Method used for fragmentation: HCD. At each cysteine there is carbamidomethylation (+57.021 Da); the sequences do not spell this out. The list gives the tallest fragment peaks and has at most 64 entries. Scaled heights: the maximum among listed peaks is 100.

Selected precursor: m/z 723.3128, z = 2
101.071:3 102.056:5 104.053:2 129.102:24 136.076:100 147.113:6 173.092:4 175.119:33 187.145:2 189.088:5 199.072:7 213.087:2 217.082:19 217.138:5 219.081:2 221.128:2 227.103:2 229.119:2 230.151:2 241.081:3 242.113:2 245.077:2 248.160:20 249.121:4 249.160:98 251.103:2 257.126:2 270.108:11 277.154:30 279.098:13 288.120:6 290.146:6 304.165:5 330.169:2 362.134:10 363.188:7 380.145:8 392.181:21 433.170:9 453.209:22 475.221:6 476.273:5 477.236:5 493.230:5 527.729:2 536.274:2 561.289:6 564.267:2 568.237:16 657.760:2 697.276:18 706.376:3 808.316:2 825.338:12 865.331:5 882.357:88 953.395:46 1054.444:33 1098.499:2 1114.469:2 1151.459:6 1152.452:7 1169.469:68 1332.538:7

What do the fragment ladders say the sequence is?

The precursor has m/z 723.3128 and charge 2+, which gives a neutral mass of 1444.611 Da.

y series, read from the C-terminus, starting from water plus a proton (19.018):
y1 175.119: +156.101 = R
y2 290.146: +115.027 = D
y3 453.209: +163.063 = Y
y4 568.237: +115.028 = D
y5 697.276: +129.039 = E
y6 825.338: +128.062 = Q
y7 882.357: +57.019 = G
y8 953.395: +71.038 = A
y9 1054.444: +101.049 = T
y10 1169.469: +115.025 = D
y11 1332.538: +163.069 = Y
Last y ion to whole peptide (MH+): 113.08 = L/I

b ladder as read from the N-terminus, with a proton (1.007) as the base:
b2 277.154: +276.147 = a gap that could be L/I + Y
b3 392.181: +115.027 = D
b4 493.230: +101.049 = T
b5 564.267: +71.037 = A

The peptide matched here is LYDTAGQEDYDR; its mass is calculated as 1444.611 Da. The mass differences alone cannot distinguish L from I.

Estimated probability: 0.99
Fragment annotation: 101.071 -> Q immonium | 102.056 -> E immonium | 136.076 -> Y immonium | 173.092 -> int. TA | 175.119 -> y1+ | 189.088 -> int. DT-CO | 199.072 -> int. DT-H2O | 217.082 -> int. DT | 245.077 -> int. ED | 249.160 -> a2+ | 251.103 -> int. YD-CO | 257.126 -> int. AGQ | 270.108 -> int. DTA-H2O | 277.154 -> b2+ | 279.098 -> int. YD | 288.120 -> int. DTA | 290.146 -> y2+ | 362.134 -> int. YDT-H2O | 380.145 -> int. YDT | 392.181 -> b3+ | 433.170 -> y7-NH3++ | 453.209 -> y3+ | 475.221 -> b4-H2O+ | 493.230 -> b4+ | 527.729 -> y9++ | 536.274 -> a5+ | 564.267 -> b5+ | 568.237 -> y4+ | 657.760 -> y11-H2O++ | 697.276 -> y5+ | 808.316 -> y6-NH3+ | 825.338 -> y6+ | 865.331 -> y7-NH3+ | 882.357 -> y7+ | 953.395 -> y8+ | 1054.444 -> y9+ | 1151.459 -> y10-H2O+ | 1152.452 -> y10-NH3+ | 1169.469 -> y10+ | 1332.538 -> y11+